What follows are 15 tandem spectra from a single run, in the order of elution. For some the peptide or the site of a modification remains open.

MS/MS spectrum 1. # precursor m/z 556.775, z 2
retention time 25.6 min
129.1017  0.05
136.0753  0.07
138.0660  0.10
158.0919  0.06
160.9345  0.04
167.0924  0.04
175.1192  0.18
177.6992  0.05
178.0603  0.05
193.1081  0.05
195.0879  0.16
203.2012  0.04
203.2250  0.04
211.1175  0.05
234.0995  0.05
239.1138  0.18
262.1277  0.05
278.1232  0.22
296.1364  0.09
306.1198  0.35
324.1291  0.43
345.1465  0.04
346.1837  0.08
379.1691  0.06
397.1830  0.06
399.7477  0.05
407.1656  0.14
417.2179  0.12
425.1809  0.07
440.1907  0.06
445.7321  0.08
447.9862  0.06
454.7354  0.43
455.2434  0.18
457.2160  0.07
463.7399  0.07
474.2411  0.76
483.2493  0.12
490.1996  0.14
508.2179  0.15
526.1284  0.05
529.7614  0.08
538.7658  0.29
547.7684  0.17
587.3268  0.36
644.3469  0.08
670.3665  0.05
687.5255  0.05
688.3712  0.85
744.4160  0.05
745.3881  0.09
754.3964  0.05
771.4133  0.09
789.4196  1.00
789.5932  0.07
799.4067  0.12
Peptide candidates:
1. EGHTTIGAGNR | near certain
Chemical formula: C44H73N17O17; Backbone bonds with an ion: 8 of 10; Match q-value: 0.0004; From protein: Acyl-[acyl-carrier-protein]--UDP-N-acetylglucosamine O-acyltransferase (lpxA, Q1LNE6); Order not fixed by the main ion series: E1-G2, G9-N10
Annotated peaks: y1-NH3 = 158.0919; int GH-CO = 167.0924; y1 = 175.1192; int GH = 195.0879; int HT-CO = 211.1175; int HT = 239.1138; a3 = 296.1364; b3-H2O = 306.1198; b3 = 324.1291; y3 = 346.1837; a4 = 397.1830; b4-H2O = 407.1656; y4 = 417.2179; b4 = 425.1809; y9-H2O++ = 454.7354; y5-NH3 = 457.2160; y9++ = 463.7399; y5 = 474.2411; y10-H2O++ = 483.2493; b5-H2O = 508.2179; p-H2O++ = 547.7684; y6 = 587.3268; y7-H2O = 670.3665; y7 = 688.3712; y8-H2O = 771.4133; y8 = 789.4196

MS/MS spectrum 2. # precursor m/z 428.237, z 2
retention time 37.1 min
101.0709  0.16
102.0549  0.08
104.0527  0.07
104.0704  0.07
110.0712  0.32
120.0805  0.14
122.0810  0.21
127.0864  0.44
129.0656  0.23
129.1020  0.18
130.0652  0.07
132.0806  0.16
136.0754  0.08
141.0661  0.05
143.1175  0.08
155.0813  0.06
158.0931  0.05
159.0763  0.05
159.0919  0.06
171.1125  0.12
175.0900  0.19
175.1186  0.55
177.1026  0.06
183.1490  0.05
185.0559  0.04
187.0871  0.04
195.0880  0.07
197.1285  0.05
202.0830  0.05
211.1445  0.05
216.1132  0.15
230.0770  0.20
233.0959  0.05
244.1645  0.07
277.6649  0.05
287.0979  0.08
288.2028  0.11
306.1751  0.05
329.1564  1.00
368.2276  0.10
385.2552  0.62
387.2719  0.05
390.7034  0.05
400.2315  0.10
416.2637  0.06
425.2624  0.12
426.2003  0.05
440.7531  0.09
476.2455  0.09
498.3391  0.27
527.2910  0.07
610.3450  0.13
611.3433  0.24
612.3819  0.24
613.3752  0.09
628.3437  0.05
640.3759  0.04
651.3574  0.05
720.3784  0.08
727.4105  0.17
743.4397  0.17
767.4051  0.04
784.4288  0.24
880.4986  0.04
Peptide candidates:
1. AGN(deam)NLPIR | very likely
2. AGNN(deam)LPIR | long shot
These differ only in where the modification sits.
Chemical formula: C36H62N12O12; Backbone bonds with an ion: 7 of 7; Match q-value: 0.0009; From protein: Large ribosomal subunit protein uL2 (rplB, Q1LI40); Order not fixed by the main ion series: none
Annotated peaks, assuming the first: a2 = 101.0709; b2 = 129.0656; y1-NH3 = 158.0931; y1 = 175.1186; int GN(deam)N = 287.0979; y2 = 288.2028; y3-NH3 = 368.2276; y3 = 385.2552; y4 = 498.3391; y5 = 612.3819; y6 = 727.4105; y7-NH3 = 767.4051; y7 = 784.4288

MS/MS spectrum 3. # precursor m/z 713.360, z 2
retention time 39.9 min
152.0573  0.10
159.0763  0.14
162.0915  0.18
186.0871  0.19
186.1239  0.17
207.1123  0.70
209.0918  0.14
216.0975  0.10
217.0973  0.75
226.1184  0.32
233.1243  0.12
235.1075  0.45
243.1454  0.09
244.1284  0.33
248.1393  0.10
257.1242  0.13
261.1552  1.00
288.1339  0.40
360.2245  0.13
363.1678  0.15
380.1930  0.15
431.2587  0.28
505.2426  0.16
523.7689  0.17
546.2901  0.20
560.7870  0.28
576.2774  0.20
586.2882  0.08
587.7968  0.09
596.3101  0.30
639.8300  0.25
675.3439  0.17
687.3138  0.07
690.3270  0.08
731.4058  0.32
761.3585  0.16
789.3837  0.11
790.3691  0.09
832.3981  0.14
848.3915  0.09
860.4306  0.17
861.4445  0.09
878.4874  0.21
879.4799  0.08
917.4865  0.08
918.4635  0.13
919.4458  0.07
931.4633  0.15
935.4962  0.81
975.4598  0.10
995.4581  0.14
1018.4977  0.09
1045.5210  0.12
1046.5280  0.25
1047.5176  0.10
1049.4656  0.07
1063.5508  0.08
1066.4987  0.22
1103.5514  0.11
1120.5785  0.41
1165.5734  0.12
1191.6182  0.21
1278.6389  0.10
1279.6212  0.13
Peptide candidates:
1. FSAGQGFK(cam)DAVNK | likely
Annotated peaks: int SA = 159.0763; int GQ = 186.0871; a2 = 207.1123; int SAG = 216.0975; b2-H2O = 217.0973; b2 = 235.1075; y2-H2O = 243.1454; y2-NH3 = 244.1284; int AGQ = 257.1242; y2 = 261.1552; b3-H2O = 288.1339; y3 = 360.2245; b4 = 363.1678; y4 = 431.2587; int GFK(cam)D = 505.2426; y9-NH3++ = 523.7689; y5 = 546.2901; y10++ = 560.7870; y11-NH3++ = 587.7968; y11++ = 596.3101; y12++ = 639.8300; y6 = 731.4058; y7-NH3 = 861.4445; y7 = 878.4874; y8-H2O = 917.4865; y8-NH3 = 918.4635; y8 = 935.4962; b9 = 995.4581; y9-NH3 = 1046.5280; b10-NH3 = 1049.4656; y9 = 1063.5508; b10 = 1066.4987; y10-NH3 = 1103.5514; y10 = 1120.5785; b11 = 1165.5734; y11 = 1191.6182; y12 = 1278.6389; b12 = 1279.6212

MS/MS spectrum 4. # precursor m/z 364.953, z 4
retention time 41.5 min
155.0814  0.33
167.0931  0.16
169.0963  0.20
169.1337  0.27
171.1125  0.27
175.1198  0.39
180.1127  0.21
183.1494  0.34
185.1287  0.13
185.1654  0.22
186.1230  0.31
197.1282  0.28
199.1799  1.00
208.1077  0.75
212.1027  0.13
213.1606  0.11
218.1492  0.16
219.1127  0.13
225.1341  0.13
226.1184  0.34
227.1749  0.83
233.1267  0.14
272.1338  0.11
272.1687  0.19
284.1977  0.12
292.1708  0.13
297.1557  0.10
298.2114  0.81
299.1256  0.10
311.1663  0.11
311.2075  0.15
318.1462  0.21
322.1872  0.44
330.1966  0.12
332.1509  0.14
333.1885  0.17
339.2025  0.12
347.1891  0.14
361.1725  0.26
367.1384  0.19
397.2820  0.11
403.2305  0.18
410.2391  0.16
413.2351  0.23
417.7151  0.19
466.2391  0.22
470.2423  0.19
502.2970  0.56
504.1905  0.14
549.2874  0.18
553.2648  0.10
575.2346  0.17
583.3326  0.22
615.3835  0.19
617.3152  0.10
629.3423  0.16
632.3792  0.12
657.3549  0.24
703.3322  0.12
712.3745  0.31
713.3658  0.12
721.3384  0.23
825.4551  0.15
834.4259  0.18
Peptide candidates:
1. IIAVEPLGDHH(cam)AK | long shot
2. IIAVEPLGDH(cam)HAK | long shot
These differ only in where the modification sits.
Annotated peaks, assuming the first: a2 = 199.1799; y2 = 218.1492; b2 = 227.1749; int IAV = 284.1977; b3 = 298.2114; y8+++ = 311.1663; y6++ = 361.1725; b4 = 397.2820; y7++ = 417.7151; y8++ = 466.2391; y4 = 549.2874; y6-H2O = 703.3322; y6 = 721.3384; y7 = 834.4259

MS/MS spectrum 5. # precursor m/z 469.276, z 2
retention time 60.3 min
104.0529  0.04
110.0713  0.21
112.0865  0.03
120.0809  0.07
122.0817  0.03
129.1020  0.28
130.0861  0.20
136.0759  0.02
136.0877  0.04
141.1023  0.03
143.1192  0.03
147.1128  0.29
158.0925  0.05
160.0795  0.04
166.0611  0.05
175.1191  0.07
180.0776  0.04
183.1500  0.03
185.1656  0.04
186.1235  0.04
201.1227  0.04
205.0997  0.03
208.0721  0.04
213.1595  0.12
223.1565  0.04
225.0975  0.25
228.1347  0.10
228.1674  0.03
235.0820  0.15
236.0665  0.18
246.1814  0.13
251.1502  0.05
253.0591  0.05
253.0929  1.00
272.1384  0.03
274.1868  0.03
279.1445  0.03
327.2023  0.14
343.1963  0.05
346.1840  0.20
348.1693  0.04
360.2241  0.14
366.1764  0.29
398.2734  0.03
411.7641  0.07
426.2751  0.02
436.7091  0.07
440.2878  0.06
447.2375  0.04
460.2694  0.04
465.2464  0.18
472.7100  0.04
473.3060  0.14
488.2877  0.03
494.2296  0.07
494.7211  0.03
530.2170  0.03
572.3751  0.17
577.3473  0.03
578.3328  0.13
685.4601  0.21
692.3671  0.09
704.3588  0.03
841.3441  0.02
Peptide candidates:
1. DHIVLNVK | near certain
Chemical formula: C42H72N12O12; Backbone bonds with an ion: 7 of 7; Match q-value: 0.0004; From protein: VOC domain-containing protein (Rmet_4030, Q1LG28); Order not fixed by the main ion series: none
Annotated peaks: Imm-H = 110.0713; y1-H2O = 129.1020; y1-NH3 = 130.0861; y1 = 147.1128; int IV-CO = 185.1656; int IV = 213.1595; int HI-CO = 223.1565; a2 = 225.0975; int LN = 228.1347; b2-H2O = 235.0820; y2 = 246.1814; int HI = 251.1502; b2 = 253.0929; int VLN = 327.2023; y3-NH3 = 343.1963; b3-H2O = 348.1693; y3 = 360.2241; b3 = 366.1764; y7++ = 411.7641; int IVLN = 440.2878; b4-H2O = 447.2375; p-H2O++ = 460.2694; b4 = 465.2464; y4 = 473.3060; y5 = 572.3751; b5 = 578.3328; y6 = 685.4601; b6 = 692.3671

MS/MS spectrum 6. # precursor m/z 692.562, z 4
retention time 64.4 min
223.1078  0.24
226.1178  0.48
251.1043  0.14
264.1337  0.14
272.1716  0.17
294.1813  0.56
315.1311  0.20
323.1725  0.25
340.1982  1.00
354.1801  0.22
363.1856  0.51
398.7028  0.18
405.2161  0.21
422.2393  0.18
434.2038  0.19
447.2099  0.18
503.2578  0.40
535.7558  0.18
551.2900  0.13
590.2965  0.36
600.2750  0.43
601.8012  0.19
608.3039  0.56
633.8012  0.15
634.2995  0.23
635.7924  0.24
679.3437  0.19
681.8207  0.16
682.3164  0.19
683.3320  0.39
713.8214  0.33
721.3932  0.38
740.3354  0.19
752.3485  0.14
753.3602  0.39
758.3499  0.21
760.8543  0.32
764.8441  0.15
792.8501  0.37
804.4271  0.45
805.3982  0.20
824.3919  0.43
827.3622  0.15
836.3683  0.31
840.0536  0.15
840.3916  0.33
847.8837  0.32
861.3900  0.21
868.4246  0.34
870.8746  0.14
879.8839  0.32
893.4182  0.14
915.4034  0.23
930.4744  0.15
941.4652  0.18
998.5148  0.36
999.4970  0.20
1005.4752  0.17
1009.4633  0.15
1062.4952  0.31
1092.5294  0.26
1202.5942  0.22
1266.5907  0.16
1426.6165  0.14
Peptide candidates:
1. ANPGK(cam)YSYASSGTC(cam)GFGHM(ox)LGEQFK | toss-up
2. (cam)-ANPGKYSYASSGTC(cam)GFGHM(ox)LGEQFK | long shot
These differ only in where the modification sits.
Annotated peaks, assuming the first: y2 = 294.1813; int GEQ = 315.1311; int PGK(cam) = 340.1982; y3-NH3 = 405.2161; y3 = 422.2393; int PGK(cam)Y = 503.2578; y4 = 551.2900; y5-H2O = 590.2965; y11-CH4SO++ = 601.8012; y5 = 608.3039; y11++ = 633.8012; y12-CH4SO++ = 681.8207; y12-CH4SO++ isotope = 682.3164; y12++ = 713.8214; y6 = 721.3932; int PGK(cam)YSY = 753.3602; b7-NH3 = 758.3499; y14-CH4SO++ = 760.8543; y14++ = 792.8501; y7-CH4SO = 804.4271; y15-H2O++ = 827.3622; y15++ = 836.3683; y16-CH4SO++ = 847.8837; y23+++ = 861.3900; y7 = 868.4246; y16-H2O++ = 870.8746; y16++ = 879.8839; y17++ = 915.4034; y8 = 1005.4752; b9 = 1009.4633; y9 = 1062.4952; y11-CH4SO = 1202.5942; y11 = 1266.5907; y12 = 1426.6165

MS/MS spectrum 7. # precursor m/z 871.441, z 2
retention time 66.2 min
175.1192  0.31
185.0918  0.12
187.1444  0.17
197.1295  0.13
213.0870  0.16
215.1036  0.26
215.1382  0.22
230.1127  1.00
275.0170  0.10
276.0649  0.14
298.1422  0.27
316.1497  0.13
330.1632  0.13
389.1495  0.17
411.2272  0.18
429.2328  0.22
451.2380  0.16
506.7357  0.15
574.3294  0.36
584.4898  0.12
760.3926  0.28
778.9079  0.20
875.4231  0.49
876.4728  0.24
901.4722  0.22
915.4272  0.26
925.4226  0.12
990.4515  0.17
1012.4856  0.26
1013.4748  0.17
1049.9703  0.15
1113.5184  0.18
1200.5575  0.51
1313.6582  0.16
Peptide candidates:
1. VDITLSTHDAN(deam)GLTQR | very likely
Chemical formula: C72H120N22O28; Backbone bonds with an ion: 9 of 15; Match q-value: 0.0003; From protein: Putative pterin-4-alpha-carbinolamine dehydratase (phhB, Q1LHH0); Order not fixed by the main ion series: V1-D2, I3-T4, A10-N11, G12-Q15
Annotated peaks: y1 = 175.1192; int IT-CO = 187.1444; int IT-H2O = 197.1295; b2 = 215.1036; int IT = 215.1382; int TQ = 230.1127; int DIT = 330.1632; b4-H2O = 411.2272; b4 = 429.2328; y9++ = 506.7357; y5 = 574.3294; y7 = 760.3926; y8 = 875.4231; y9 = 1012.4856; y10 = 1113.5184; y11 = 1200.5575; y12 = 1313.6582

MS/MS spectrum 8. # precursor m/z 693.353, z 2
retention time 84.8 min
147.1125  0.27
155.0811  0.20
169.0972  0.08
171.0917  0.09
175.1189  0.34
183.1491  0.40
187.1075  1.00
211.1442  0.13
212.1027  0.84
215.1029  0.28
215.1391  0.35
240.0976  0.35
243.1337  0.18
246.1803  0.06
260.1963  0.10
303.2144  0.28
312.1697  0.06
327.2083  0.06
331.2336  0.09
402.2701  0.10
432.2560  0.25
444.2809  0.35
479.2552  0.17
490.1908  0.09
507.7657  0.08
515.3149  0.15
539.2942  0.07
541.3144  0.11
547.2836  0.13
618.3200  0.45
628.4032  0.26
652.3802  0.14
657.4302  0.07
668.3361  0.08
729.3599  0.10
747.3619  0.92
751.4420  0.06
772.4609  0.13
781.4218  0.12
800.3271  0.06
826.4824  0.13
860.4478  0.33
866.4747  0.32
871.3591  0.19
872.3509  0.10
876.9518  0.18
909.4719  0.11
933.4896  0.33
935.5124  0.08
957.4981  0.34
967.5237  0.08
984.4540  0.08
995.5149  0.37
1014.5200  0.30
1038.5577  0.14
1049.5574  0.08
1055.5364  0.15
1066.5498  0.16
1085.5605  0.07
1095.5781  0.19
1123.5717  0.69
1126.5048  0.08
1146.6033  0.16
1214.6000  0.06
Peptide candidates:
1. QE(-h2o)PNYDAALAALK | very likely
Chemical formula: C62H96N16O20; Backbone bonds with an ion: 11 of 12; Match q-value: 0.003; From protein: Thiol peroxidase (tpx, Q1LIT6); Order not fixed by the main ion series: Q1-E2
Annotated peaks: y1 = 147.1125; a2 = 212.1027; b2 = 240.0976; y2 = 260.1963; y3 = 331.2336; y4 = 402.2701; y7 = 657.4302; y8 = 772.4609; b7 = 800.3271; b8 = 871.3591; y9 = 935.5124; b9 = 984.4540; y10 = 1049.5574; b11 = 1126.5048; y11 = 1146.6033

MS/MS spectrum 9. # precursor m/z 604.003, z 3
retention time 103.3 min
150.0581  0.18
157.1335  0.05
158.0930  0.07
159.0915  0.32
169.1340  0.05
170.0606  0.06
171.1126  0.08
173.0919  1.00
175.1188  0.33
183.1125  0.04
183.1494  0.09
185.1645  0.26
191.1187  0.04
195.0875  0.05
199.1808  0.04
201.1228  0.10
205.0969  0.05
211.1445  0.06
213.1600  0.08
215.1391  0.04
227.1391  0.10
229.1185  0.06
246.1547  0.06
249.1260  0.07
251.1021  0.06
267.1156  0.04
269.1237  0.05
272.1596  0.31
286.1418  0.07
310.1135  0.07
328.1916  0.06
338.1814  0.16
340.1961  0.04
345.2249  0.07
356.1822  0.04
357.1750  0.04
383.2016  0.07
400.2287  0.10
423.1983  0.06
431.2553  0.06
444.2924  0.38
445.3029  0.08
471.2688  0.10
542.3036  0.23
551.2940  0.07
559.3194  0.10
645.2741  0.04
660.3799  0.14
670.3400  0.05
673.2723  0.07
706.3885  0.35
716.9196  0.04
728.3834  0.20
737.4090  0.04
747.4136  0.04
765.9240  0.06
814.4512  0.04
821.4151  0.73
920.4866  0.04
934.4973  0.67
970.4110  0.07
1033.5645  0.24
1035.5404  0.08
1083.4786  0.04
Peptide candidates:
1. HGDLKPVKPSFLIEVM | very likely
Chemical formula: C84H136N20O22S; Backbone bonds with an ion: 9 of 15; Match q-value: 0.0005; From protein: Nucleotidyltransferase (Rmet_2340, Q1LKV9); Order not fixed by the main ion series: H1-G2, P6-V7, K8-L12
Annotated peaks: y1 = 150.0581; b2 = 195.0875; y2 = 249.1260; b3 = 310.1135; b4 = 423.1983; b5 = 551.2940; b12++ = 660.3799; b13++ = 716.9196; b7 = 747.4136

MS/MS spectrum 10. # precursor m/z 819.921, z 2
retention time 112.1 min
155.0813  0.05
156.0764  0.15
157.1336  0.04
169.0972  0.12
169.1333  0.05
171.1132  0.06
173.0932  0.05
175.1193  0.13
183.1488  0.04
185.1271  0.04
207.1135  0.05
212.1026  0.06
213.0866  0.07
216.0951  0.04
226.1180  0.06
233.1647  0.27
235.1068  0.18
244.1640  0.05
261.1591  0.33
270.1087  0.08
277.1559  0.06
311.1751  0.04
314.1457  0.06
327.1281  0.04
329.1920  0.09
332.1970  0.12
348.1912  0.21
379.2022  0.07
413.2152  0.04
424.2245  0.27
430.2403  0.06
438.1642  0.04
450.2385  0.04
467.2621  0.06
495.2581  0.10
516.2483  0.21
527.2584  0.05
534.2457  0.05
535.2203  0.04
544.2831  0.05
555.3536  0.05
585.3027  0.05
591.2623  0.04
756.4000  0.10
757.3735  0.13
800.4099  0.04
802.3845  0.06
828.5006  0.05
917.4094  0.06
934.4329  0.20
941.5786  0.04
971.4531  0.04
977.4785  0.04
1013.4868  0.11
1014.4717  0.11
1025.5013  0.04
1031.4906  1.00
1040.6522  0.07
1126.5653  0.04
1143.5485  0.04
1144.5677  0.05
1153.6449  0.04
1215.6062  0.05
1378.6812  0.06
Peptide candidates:
1. FLYALPN(deam)FQNPTGR | toss-up
2. FLYALPNFQ(deam)NPTGR | toss-up
These differ only in where the modification sits.
From protein: Aminotransferase family protein (Rmet_2513, Q1LKD6)
Annotated peaks, assuming the first: int AL-CO = 157.1336; y1 = 175.1193; int AL = 185.1271; int YA-CO = 207.1135; int NP = 212.1026; int PN(deam) = 213.0866; a2 = 233.1647; int YA = 235.1068; b2 = 261.1591; int LY = 277.1559; int LYA = 348.1912; y4-NH3 = 413.2152; b3 = 424.2245; y4 = 430.2403; a4 = 467.2621; b4 = 495.2581; y9++ = 516.2483; y5-NH3 = 527.2584; y5 = 544.2831; y7-NH3 = 802.3845; y8-NH3 = 917.4094; y8 = 934.4329; y9-H2O = 1013.4868; y9-NH3 = 1014.4717; y9 = 1031.4906; y10-H2O = 1126.5653; y10 = 1144.5677; y11 = 1215.6062; y12 = 1378.6812

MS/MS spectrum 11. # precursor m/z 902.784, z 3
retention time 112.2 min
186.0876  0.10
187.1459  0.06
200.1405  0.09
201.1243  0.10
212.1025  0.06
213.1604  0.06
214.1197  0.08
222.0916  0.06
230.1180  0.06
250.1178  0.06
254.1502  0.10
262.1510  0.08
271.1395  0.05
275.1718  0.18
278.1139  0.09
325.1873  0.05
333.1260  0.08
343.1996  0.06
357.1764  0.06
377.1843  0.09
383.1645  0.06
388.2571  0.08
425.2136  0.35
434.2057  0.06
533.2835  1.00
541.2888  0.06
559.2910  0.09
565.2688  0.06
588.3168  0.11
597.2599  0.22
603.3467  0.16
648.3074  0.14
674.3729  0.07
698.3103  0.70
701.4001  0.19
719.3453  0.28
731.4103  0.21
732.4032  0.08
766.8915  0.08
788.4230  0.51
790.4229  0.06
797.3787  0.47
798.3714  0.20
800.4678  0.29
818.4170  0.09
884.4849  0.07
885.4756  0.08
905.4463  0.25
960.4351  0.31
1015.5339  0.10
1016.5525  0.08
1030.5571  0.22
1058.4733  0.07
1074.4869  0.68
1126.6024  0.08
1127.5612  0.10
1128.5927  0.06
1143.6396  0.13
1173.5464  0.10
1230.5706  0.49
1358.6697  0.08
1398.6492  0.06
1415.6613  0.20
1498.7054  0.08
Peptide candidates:
1. KMGTGLLVTELM(ox)GQGVNYVTGDYSR with an M+1 precursor | near certain
Chemical formula: C116H189N31O39S2; Backbone bonds with an ion: 15 of 24; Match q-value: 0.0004; From protein: Peptidase required for the maturation and secretion of the antibiotic peptide MccB17 (pmbA, Q1LK79); Order not fixed by the main ion series: K1-L6, T9-E10, G13-Q14, G21-D22, S24-R25
Annotated peaks: int GQ = 186.0876; int VT = 201.1243; int LV = 213.1604; int VN = 214.1197; int NY-CO = 250.1178; y2 = 262.1510; int GVN = 271.1395; int NY = 278.1139; int VNY = 377.1843; y3 = 425.2136; int GVNY = 434.2057; b6 = 588.3168; y5 = 597.2599; y6 = 698.3103; b7 = 701.4001; b15++ = 766.8915; y7 = 797.3787; b8 = 800.4678; b9-NH3 = 884.4849; y8 = 960.4351; b10 = 1030.5571; y9 = 1074.4869; b11-NH3 = 1126.6024; b11 = 1143.6396; y10 = 1173.5464; y11 = 1230.5706; y13 = 1415.6613

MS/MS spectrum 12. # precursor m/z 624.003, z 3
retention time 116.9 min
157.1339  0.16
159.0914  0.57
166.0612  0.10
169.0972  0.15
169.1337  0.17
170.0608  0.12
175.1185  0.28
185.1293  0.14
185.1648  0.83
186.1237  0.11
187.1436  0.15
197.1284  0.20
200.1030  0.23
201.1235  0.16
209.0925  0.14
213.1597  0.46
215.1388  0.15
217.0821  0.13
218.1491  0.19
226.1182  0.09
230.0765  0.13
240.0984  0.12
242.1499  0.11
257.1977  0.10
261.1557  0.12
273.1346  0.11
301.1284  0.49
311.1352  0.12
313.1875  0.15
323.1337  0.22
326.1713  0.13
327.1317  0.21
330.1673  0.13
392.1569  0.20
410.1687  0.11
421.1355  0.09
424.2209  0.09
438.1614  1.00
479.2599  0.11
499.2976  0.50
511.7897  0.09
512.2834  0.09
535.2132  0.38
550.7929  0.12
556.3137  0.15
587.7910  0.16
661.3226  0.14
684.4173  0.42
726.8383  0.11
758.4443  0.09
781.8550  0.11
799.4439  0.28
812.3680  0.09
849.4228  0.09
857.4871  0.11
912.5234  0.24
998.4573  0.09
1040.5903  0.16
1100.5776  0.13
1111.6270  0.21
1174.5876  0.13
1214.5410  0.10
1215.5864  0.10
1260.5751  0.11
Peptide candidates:
1. LVITDLDGN(deam)AHEFLIAK | toss-up
Annotated peaks: a2 = 185.1648; y2-NH3 = 201.1235; b2 = 213.1597; y2 = 218.1491; y10++ = 550.7929; y7 = 857.4871; y10 = 1100.5776; y11 = 1215.5864

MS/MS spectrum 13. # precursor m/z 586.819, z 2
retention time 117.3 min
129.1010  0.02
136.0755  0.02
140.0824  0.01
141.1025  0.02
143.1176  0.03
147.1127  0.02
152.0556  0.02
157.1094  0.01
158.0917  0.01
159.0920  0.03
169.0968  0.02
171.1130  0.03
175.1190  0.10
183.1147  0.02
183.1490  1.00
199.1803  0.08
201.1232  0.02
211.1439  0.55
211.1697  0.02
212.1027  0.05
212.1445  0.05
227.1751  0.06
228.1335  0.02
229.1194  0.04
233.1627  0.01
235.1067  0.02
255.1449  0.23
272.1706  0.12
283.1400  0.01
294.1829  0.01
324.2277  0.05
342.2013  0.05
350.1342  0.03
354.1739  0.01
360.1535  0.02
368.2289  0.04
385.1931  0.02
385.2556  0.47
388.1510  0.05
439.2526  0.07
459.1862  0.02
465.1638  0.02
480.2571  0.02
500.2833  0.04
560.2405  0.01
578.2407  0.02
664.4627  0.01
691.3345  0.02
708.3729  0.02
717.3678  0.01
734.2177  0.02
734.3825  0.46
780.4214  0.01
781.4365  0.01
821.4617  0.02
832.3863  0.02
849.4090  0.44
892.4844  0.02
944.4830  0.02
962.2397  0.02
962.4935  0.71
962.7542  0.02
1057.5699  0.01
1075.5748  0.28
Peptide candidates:
1. PLLDFSDLPR | near certain
Chemical formula: C54H85N13O16; Backbone bonds with an ion: 8 of 9; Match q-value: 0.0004; From protein: oligopeptidase A (prlC, Q1LP49); Order not fixed by the main ion series: F5-S6
Annotated peaks: y1-H2O = 157.1094; y1-NH3 = 158.0917; y1 = 175.1190; a2 = 183.1490; int LL-CO = 199.1803; int LD-CO = 201.1232; b2 = 211.1439; int LL = 227.1751; int LD = 229.1194; int FS = 235.1067; y2-NH3 = 255.1449; y2 = 272.1706; b3 = 324.2277; int LLD = 342.2013; int DFS = 350.1342; y3-NH3 = 368.2289; y3 = 385.2556; b4 = 439.2526; int DFSD = 465.1638; y4 = 500.2833; y6 = 734.3825; y7-NH3 = 832.3863; y7 = 849.4090; y8-H2O = 944.4830; y8 = 962.4935; y9-H2O = 1057.5699; y9 = 1075.5748

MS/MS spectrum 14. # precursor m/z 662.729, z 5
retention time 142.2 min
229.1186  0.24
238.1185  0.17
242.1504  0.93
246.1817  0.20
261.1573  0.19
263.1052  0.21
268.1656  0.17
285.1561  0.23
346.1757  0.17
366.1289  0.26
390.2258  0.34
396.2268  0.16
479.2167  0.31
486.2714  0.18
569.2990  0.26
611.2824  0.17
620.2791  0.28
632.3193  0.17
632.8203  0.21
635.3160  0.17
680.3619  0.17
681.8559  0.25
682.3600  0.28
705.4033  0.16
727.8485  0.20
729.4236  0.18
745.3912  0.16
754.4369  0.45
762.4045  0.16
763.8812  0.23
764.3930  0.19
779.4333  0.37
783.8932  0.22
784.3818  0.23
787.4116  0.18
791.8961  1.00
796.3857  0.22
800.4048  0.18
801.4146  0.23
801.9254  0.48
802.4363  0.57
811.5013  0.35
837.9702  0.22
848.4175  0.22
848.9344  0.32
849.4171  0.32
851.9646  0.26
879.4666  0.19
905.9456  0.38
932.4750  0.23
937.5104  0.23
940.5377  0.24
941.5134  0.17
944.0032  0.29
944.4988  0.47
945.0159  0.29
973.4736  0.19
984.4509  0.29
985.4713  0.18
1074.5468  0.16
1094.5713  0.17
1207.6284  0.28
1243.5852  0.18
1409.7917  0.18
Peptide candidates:
1. LQMPDRENPGTFIDIGYVGDIEAINPAVVK + a calcium ion in place of two protons (+37.947 Da) (site open) | toss-up
Annotated peaks: b2 = 242.1504; y2 = 246.1817; int PAV = 268.1656; int AINP = 396.2268; b11-H2O++ = 611.2824; y12++ = 632.3193; y12++ isotope = 632.8203; y13++ = 681.8559; y13++ isotope = 682.3600; y15++ = 791.8961; y8 = 811.5013; y17++ = 905.9456; y9 = 940.5377; b8 = 984.4509

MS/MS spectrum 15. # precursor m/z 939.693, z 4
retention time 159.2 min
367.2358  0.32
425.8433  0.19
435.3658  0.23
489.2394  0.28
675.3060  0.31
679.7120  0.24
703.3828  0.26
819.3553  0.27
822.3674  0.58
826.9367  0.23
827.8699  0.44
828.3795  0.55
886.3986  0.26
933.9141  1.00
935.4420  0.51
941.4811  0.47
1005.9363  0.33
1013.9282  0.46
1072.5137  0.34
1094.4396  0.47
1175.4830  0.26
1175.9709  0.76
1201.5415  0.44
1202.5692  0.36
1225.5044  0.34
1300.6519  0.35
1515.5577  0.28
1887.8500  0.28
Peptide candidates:
1. VGIPILGIVENMAVYC(cam)C(cam)PN(deam)C(cam)GHVEHIFGEGGAER | very likely
Chemical formula: C162H251N45O50S4; Backbone bonds with an ion: 12 of 33; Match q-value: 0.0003; From protein: Iron-sulfur cluster carrier protein (mrp, Q1LJN6); Order not fixed by the main ion series: V1-P4, I5-V14, Y15-C16, P18-N19, C20-H22, G28-E29, G30-R34
Annotated peaks: b4 = 367.2358; y5 = 489.2394; y7 = 675.3060; y15-NH3++ = 819.3553; y8 = 822.3674; y15++ = 827.8699; y17++ = 933.9141; y9 = 935.4420; y18++ = 1013.9282; y10 = 1072.5137; y20++ = 1175.4830; y11 = 1201.5415; y12 = 1300.6519

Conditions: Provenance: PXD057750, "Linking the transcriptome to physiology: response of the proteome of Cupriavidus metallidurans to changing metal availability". Species sampled: Cupriavidus metallidurans CH34. Proteins were subjected to digestion with trypsin. Peptides were fragmented with HCD and the spectra were recorded on Orbitrap Exploris 480.